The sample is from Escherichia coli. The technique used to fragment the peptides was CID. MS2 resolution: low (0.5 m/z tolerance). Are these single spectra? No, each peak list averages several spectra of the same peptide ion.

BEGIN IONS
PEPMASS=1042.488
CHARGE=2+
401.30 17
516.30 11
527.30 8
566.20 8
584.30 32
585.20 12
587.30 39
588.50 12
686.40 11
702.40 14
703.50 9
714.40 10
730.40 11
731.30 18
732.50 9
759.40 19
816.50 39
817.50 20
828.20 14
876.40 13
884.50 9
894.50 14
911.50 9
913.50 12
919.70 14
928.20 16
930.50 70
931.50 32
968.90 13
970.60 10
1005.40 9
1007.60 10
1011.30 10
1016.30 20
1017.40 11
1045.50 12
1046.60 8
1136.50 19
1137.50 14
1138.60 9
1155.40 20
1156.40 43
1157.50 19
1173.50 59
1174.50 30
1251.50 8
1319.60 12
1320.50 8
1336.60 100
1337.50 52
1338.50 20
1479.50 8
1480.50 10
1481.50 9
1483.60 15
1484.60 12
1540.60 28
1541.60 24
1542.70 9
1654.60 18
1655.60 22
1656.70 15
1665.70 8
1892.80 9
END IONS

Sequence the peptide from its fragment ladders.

Since the precursor at m/z 1042.488 has charge 2+, its neutral mass is 2082.961 Da.

Stepping through the y ions from the C-terminus, beginning from water plus a proton (19.018):
y 401.30: +382.28 = residues not identified by this step
y 516.30: +115.00 = D
y 587.30: +71.00 = A
y 702.40: +115.10 = D
y 759.40: +57.00 = G
y 816.50: +57.10 = G
y 930.50: +114.00 = N
y 1045.50: +115.00 = D
y 1173.50: +128.00 = K/Q
y 1336.60: +163.10 = Y
y 1483.60: +147.00 = F
y 1540.60: +57.00 = G
y 1654.60: +114.00 = N
Mass difference, last y ion to MH+: 429.37 = residues not identified by this step

The steps fix [429.37]NGFY(K/Q)DNGGDAD[382.28], where a mass stands for residues that they leave open.

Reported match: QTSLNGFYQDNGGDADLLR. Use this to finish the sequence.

QTSL weighs 429.222, for the gap of 429.37.
LLR weighs 382.269, for the gap of 382.28.
Total: 2082.961 Da calculated, 2082.961 Da from the precursor.

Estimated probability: 99%
Assignments: 401.30 [y(3)] | 516.30 [y(4)] | 527.30 [b(5)-NH3] | 584.30 [b(6)-NH3] | 585.20 [b(6)-NH3 M+1] | 587.30 [y(5)] | 702.40 [y(6)] | 730.40 [b(7)-H2O] | 731.30 [b(7)-NH3] | 759.40 [y(7)] | 816.50 [y(8)] | 817.50 [y(8) M+1] | 884.50 [y(16) 2+] | 894.50 [b(8)-NH3] | 911.50 [b(8)] | 928.20 [y(17) 2+] | 930.50 [y(9)] | 931.50 [y(9) M+1] | 1045.50 [y(10)] | 1046.60 [y(10) M+1] | 1136.50 [b(10)-H2O] | 1173.50 [y(11)] | 1174.50 [y(11) M+1] | 1251.50 [b(11)-NH3] | 1319.60 [y(12)-NH3] | 1320.50 [y(12)-NH3 M+1] | 1336.60 [y(12)] | 1337.50 [y(12) M+1] | 1480.50 [b(14)-NH3] | 1481.50 [b(14)-NH3 M+1] | 1483.60 [y(13)] | 1484.60 [y(13) M+1] | 1540.60 [y(14)] | 1541.60 [y(14) M+1] | 1654.60 [y(15)] | 1665.70 [b(16)-H2O] | 1892.80 [b(18)-NH3]